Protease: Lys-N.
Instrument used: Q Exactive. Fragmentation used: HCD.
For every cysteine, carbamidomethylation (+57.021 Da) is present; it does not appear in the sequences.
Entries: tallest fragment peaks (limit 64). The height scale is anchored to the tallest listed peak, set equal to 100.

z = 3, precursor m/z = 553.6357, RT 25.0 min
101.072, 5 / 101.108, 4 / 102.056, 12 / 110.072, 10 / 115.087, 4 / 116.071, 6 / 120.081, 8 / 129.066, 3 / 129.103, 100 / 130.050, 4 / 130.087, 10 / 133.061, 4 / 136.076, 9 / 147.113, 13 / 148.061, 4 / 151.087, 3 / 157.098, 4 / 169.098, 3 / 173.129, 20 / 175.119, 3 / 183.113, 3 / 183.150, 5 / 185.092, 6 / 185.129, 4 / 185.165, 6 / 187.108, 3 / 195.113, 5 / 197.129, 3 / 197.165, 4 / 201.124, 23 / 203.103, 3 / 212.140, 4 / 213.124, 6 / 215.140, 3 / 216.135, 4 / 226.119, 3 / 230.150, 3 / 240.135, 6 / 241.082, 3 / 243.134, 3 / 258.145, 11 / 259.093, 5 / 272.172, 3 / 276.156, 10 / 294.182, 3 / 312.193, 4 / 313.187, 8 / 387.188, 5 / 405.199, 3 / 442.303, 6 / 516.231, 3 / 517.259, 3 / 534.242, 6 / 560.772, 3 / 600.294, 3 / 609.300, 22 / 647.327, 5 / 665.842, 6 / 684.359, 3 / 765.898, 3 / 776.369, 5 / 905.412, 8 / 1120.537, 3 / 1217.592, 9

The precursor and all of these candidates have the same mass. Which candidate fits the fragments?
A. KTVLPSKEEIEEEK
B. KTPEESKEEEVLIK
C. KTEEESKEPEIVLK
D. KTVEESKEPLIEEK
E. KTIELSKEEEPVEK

KTVLPSKEEIEEEK (A). For the b and y ions, the match counts are 17 for A, 3 for B, 3 for C, 7 for D and 4 for E.

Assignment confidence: secure, 99%
Fragment assignments: 147.113 y1, 276.156 y2, 405.199 y3, 203.103 y3(2+), 534.242 y4, 647.327 y5, 776.369 y6, 905.412 y7, 517.259 y8(2+), 1120.537 y9, 560.772 y9(2+), 1217.592 y10, 609.300 y10(2+), 665.842 y11(2+), 765.898 y13(2+), 230.150 b2, 442.303 b4, 129.103 y1-18, 130.087 y1-17, 258.145 y2-18, 387.188 y3-18, 516.231 y4-18, 600.294 y10-18(2+), 212.140 b2-18, 213.124 b2-17, 312.193 b3-17, 101.108 a1, 313.187 internal PSK, 684.359 internal PSKEEI, 102.056 imm. E